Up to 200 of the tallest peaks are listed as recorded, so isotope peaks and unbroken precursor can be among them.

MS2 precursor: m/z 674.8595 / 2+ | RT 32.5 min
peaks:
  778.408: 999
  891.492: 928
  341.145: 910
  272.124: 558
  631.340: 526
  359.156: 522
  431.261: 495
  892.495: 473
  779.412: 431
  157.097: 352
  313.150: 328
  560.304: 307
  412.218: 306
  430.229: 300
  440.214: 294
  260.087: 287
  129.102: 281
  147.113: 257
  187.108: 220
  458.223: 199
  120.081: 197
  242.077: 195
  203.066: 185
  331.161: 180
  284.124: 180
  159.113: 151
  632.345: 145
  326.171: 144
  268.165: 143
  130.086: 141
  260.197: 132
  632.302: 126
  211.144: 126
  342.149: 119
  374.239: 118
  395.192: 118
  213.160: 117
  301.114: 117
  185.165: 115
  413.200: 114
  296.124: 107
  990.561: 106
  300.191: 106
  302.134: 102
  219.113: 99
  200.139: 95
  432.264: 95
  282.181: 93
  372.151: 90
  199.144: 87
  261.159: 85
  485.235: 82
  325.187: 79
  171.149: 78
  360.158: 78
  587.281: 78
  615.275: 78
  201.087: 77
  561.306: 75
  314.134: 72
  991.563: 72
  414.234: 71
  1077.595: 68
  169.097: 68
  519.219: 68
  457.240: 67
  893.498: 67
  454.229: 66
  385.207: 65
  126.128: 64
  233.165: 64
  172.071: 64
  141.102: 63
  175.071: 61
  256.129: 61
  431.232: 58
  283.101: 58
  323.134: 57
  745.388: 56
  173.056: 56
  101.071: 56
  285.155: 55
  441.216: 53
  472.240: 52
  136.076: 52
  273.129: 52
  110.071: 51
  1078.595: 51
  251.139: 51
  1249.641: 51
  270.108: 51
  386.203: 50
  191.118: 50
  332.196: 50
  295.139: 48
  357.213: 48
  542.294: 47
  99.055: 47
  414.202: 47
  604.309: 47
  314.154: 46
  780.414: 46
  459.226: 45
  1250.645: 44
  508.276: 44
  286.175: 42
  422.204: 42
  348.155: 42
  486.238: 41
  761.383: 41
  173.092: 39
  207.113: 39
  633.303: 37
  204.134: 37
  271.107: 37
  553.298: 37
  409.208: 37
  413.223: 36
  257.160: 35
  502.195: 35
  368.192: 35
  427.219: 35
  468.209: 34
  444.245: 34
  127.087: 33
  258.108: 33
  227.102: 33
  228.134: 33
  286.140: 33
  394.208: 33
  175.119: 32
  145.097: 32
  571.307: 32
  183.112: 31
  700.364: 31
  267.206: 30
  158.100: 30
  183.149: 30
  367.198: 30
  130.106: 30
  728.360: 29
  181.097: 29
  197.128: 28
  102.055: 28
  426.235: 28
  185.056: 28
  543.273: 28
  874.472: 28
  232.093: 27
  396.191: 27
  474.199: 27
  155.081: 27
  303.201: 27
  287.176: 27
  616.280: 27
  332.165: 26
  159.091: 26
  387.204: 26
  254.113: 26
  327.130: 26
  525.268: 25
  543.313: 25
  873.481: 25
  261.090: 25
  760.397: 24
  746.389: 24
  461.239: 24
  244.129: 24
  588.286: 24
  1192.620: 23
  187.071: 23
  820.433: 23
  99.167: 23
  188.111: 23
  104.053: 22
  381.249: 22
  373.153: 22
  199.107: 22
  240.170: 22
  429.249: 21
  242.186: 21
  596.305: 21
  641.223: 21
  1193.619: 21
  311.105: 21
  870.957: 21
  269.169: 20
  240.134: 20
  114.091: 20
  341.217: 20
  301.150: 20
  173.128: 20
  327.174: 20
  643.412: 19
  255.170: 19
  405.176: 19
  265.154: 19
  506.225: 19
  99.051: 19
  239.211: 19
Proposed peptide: VGDSVIFAEGNIK (0.99)
Mods: none
Formula: C60H97N15O20
Monoisotopic mass: 1347.7034 Da
Precursor mass error: +0.8 ppm
Explained intensity: 73%
Backbone bonds with an ion: 12 of 12
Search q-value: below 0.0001
Source protein: Co-chaperonin GroES (groES, B6ENX1)
Ions assigned: 102.055 E immonium, 120.081 F immonium, 129.102 a2, 130.086 y1-NH3, 130.106 a2 13C, 147.113 y1, 157.097 b2, 158.100 b2 13C, 159.113 internal SV-CO, 169.097 internal SV-H2O, 172.071 internal GN, 173.056 internal GD, 173.092 internal AE-CO, 175.071 internal DS-CO, 185.056 internal DS-H2O, 185.165 internal VI-CO, 187.071 internal EG, 187.108 internal SV, 188.111 internal SV 13C, 191.118 internal FA-CO, 200.139 internal NI-CO, 201.087 internal AE, 203.066 internal DS, 213.160 internal VI, 219.113 internal FA, 228.134 internal NI, 233.165 internal IF-CO, 242.077 internal GDS-H2O, 242.186 y2-H2O, 244.129 a3, 254.113 b3-H2O, 258.108 internal AEG, 260.087 internal GDS, 260.197 y2, 261.090 internal GDS 13C, 261.159 internal IF, 272.124 b3, 273.129 b3 13C, 282.181 internal SVI-H2O, 283.101 internal EGN-H2O, 284.124 internal DSV-H2O, 285.155 internal GNI, 300.191 internal SVI, 301.114 internal EGN, 302.134 internal DSV, 331.161 a4, 332.165 a4 13C, 332.196 internal IFA, 341.145 b4-H2O, 342.149 b4-H2O 13C, 348.155 internal FAE, 357.213 y3-NH3, 359.156 b4, 360.158 b4 13C, 372.151 internal AEGN, 373.153 internal AEGN 13C, 374.239 y3, 405.176 internal FAEG, 414.234 y4-NH3, 430.229 a5, 431.232 a5 13C, 431.261 y4, 432.264 y4 13C, 440.214 b5-H2O, 441.216 b5-H2O 13C, 458.223 b5, 459.226 b5 13C, 461.239 internal IFAE, 542.294 y5-H2O, 543.273 y5-NH3, 543.313 a6, 553.298 b6-H2O, 560.304 y5, 561.306 y5 13C, 571.307 b6, 631.340 y6, 632.345 y6 13C, 700.364 b7-H2O, 760.397 y7-H2O, 761.383 y7-NH3, 778.408 y7, 779.412 y7 13C, 780.414 y7 13C2, 873.481 y8-H2O, 874.472 y8-NH3, 891.492 y8, 892.495 y8 13C, 893.498 y8 13C2, 990.561 y9, 991.563 y9 13C, 1077.595 y10, 1078.595 y10 13C, 1192.620 y11, 1193.619 y11 13C, 1249.641 y12, 1250.645 y12 13C

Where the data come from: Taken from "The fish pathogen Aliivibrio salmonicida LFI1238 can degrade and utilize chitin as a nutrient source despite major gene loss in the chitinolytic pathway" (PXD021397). Sample origin: Aliivibrio salmonicida LFI1238. Protease: trypsin. Data were collected with HCD fragmentation on Q Exactive.